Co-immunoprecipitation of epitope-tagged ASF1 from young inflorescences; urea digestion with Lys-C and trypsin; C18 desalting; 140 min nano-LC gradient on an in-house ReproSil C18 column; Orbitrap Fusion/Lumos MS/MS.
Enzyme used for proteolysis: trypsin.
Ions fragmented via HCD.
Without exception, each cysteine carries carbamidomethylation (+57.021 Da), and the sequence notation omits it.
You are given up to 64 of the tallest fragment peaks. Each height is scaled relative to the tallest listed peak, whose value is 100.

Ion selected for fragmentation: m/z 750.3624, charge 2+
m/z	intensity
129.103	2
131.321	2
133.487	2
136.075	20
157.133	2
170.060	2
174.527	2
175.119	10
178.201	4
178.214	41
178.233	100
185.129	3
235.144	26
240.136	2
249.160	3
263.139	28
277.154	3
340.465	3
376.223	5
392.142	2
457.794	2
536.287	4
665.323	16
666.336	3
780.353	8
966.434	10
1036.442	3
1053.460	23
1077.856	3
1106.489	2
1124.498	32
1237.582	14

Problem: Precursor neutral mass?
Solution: Neutral mass = 2 × (m/z − 1.00728) = 1498.710 Da.

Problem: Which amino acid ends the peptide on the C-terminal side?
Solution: That is arginine (R).

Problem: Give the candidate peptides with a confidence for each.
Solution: VYIASWDEFVDR (prob. 99%)

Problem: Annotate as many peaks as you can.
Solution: Imm-Y 136.08; internal IA-CO 157.13; y1 175.12; internal IA 185.13; a2 235.14; internal YI-CO 249.16; b2 263.14; internal YI 277.15; b3 376.22; internal DEF 392.14; y4 536.29; y5 665.32; y6 780.35; y7 966.43; y8-NH3 1036.44; y8 1053.46; y9-H2O 1106.49; y9 1124.50; y10 1237.58

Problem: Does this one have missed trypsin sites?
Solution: The peptide contains none.

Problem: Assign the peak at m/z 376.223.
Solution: For m/z 376.223, the assignment is b3: the first 3 residues (VYI), charge 1+.

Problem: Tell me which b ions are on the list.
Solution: b2 and b3.